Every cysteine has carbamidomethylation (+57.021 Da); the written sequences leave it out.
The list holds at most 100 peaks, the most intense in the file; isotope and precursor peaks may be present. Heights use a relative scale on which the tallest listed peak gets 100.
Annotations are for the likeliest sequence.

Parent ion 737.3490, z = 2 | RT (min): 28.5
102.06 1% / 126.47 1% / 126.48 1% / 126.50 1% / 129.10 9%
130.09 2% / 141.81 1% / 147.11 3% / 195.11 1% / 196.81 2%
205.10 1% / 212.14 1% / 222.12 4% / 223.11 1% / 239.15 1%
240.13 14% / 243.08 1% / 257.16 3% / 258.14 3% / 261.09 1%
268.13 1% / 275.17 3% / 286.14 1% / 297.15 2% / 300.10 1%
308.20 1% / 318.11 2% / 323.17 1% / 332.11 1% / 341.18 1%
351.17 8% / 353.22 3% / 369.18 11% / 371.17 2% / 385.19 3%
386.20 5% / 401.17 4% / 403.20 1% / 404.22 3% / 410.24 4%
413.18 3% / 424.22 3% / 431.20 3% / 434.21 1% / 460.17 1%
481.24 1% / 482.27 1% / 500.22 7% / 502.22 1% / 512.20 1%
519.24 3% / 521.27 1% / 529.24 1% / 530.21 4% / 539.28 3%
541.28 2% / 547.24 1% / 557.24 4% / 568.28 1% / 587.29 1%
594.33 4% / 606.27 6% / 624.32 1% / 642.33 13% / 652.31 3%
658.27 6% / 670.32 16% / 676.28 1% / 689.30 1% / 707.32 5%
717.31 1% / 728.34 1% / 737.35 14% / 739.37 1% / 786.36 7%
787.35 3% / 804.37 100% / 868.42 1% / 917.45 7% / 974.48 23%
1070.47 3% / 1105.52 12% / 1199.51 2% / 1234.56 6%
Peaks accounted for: y7 804.37; y9 974.48; b6 670.32; b2 240.13; precursor 2+ 737.35; a6 642.33; y10 1105.52; b3 369.18; y1-H2O 129.10; b3-H2O 351.17; b4 500.22; y7-H2O 786.36; y8 917.45; y11 1234.56; int(PTSDEQ) 658.27; y5 606.27; y3-H2O 386.20; y6 707.32; int(PTSD) 401.17; b5 557.24; int(PTSDE) 530.21; b2-H2O 222.12; y3 404.22; y1 147.11; y2-NH3 258.14; y7-NH3 787.35; int(EMGL) 431.20; y2 275.17; y4 519.24; b6-H2O 652.31; y2-H2O 257.16; int(EMG) 318.11; y1-NH3 130.09; precursor-H2O 2+ 728.34; int(PTS) 286.14; y4-NH3 502.22; b8 868.42; int(EMG-H2O) 300.10; E immonium 102.06; a5 529.24; a3 341.18; b2-NH3 223.11; int(SDE) 332.11; int(PTS-H2O) 268.13; a2 212.14
Candidate: (-17.03)-QKEMGLPTSDEQK
Confidence: 99%
Next best: -
Modifications: cyclisation to pyroglutamate on the N-terminus | Precursor mass error: +1.2 ppm | Intensity explained: 85% | Bonds covered: 11 of 12 | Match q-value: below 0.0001 | Source protein: Nuclear movement protein nudC (SMACR_05775, A0A8S8ZL94) | Position in protein: 157-169 | Neutral mass: 1472.683 Da | Stretches of unproven order: Q1-K2

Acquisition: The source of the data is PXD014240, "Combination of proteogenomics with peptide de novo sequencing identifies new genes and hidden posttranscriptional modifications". Sampled organism(s): Sordaria macrospora. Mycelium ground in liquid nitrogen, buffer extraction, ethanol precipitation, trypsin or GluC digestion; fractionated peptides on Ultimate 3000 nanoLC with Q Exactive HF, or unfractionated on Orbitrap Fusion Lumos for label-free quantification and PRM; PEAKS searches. Sample conditions: strain: R19027 (wild type); genotype: wild type; genome: PRJNA391581; material: mycelium; time: 7 days; medium: BMM liquid medium; method: trypsin digestion, pH 8. The proteins had been digested by trypsin.